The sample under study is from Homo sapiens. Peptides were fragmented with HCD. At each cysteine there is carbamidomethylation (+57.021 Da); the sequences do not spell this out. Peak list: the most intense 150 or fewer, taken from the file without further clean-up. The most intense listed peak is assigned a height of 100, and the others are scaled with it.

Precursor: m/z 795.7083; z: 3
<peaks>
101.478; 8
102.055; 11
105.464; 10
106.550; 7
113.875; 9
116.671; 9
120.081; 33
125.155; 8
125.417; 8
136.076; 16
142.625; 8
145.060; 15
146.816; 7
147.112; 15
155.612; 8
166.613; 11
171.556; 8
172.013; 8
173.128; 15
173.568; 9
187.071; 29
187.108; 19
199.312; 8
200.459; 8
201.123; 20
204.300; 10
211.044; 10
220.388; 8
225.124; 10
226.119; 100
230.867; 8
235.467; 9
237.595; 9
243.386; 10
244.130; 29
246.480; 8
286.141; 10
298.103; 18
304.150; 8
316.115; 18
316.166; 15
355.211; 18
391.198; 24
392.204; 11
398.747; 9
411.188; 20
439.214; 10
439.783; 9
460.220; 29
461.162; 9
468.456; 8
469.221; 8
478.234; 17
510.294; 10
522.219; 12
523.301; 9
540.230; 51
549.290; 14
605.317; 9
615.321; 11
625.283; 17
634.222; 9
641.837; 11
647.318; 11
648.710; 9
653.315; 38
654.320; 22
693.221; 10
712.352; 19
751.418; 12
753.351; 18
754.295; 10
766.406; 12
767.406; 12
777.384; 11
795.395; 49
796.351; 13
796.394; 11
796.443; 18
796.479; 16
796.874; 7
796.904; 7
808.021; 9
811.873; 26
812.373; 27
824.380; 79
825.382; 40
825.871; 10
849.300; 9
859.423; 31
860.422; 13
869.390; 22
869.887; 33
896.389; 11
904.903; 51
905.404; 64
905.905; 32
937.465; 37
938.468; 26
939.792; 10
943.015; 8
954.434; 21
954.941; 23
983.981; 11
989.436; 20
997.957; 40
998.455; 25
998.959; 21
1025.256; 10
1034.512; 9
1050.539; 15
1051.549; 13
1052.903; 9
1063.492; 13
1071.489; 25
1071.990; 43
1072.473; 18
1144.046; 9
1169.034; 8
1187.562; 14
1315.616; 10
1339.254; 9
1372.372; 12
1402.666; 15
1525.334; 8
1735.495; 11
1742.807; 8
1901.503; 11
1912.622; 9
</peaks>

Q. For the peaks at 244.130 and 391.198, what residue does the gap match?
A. Observed 147.068, residue mass 147.068, matched to phenylalanine (F).

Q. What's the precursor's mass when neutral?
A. It is 2384.103 Da, since (m/z − 1.00728) × 3 gives that value.

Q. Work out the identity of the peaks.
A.
immonium E	102.055
immonium F	120.081
immonium Y	136.076
b1	145.060
y1	147.112
y2-NH3	201.123
b2-H2O	226.119
b2	244.130
VAD internal	286.141
y3	355.211
b3	391.198
b3 13C	392.204
b4-H2O	460.220
b4	478.234
y5	549.290
y6	712.352
y14^2	811.873
y14^2 13C	812.373
y7	859.423
y7 13C	860.422
y15^2	869.390
y15^2 13C	869.887
y16-NH3^2	896.389
y16^2	904.903
y16^2 13C	905.404
y16^2 13C2	905.905
y17^2	954.434
y17^2 13C	954.941
y18-NH3^2	989.436
y18^2	997.957
y18^2 13C	998.455
y18^2 13C2	998.959
y19^2	1071.489
y19^2 13C	1071.990
y11	1315.616
y12	1402.666

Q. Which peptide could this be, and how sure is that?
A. [Carbamyl]-TVFSVADGYSENNVFYGHHAK 0.99

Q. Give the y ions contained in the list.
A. y1, y3, y5, y6, y7, y11, y12, y14, y15, y16, y17, y18 and y19.